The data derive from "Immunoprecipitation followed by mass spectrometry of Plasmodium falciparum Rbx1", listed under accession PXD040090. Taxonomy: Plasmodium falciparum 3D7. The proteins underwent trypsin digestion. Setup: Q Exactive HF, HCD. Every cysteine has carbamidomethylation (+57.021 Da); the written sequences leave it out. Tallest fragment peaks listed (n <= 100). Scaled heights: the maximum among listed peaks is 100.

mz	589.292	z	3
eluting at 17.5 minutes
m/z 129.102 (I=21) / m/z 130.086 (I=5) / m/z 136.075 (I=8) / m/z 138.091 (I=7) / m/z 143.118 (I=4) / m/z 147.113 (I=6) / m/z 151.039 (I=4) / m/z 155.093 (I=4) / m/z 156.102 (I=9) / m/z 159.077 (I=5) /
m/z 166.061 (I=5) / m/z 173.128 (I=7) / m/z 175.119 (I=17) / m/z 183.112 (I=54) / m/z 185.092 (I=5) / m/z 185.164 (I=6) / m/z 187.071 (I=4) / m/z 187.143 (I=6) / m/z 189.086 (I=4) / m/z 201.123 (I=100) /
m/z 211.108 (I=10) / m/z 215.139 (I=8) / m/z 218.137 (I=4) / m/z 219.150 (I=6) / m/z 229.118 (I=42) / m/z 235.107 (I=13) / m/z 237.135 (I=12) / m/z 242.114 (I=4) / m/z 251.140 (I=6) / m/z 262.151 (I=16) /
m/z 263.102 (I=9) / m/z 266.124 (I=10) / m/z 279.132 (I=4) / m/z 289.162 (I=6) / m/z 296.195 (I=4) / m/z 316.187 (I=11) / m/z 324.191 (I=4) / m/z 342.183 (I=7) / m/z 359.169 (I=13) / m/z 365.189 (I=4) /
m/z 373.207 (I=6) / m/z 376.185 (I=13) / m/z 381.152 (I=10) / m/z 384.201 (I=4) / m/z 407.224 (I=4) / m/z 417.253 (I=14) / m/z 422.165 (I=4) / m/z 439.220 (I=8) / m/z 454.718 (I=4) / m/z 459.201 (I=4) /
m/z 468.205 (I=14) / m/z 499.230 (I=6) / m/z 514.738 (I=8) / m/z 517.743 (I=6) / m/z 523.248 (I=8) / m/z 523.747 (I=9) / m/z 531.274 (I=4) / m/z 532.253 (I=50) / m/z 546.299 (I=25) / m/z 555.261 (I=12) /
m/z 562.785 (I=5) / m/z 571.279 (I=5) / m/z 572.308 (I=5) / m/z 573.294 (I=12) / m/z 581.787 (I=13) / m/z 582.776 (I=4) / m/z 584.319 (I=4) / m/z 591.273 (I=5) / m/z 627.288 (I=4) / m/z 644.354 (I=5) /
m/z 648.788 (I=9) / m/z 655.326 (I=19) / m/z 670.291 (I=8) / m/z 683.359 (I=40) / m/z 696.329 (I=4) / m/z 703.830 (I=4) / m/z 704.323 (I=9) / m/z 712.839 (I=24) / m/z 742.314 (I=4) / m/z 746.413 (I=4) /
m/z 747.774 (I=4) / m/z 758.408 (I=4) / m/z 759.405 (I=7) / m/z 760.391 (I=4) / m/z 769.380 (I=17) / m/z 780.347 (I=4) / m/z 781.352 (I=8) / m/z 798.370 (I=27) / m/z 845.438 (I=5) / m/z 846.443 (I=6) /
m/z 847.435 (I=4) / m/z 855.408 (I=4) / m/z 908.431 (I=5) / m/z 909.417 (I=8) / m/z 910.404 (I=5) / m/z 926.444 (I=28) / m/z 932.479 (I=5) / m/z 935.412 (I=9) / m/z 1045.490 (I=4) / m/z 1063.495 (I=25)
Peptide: EVLDFVHQDHENRK
Confidence: 99%
Elemental formula: C76H116N24O25
Intensity explained: 56%
From protein: Translocation protein SEC63, putative (PF3D7_1318800, Q8IEC8)
Location: 413-426
Identified fragments:
y1-H2O+ 129.102
y1-NH3+ 130.086
y1+ 147.113
a2+ 201.123
b2-H2O+ 211.108
b2+ 229.118
int DF-CO 235.107
int VH 237.135
int DF 263.102
int HQ 266.124
b3-H2O+ 324.191
y5++ 342.183
int LDF 376.185
int HQD 381.152
int FVH 384.201
y3+ 417.253
b4-H2O+ 439.220
y7-H2O++ 454.718
int DFVH 499.230
y8-H2O++ 523.248
y8-NH3++ 523.747
y8++ 532.253
y4+ 546.299
y9++ 581.787
y10++ 655.326
y5+ 683.359
y11-H2O++ 703.830
y11-NH3++ 704.323
y11++ 712.839
y12++ 769.380
y6-NH3+ 781.352
y7-H2O+ 908.431
y7-NH3+ 909.417
y7+ 926.444
y8-H2O+ 1045.490
y8+ 1063.495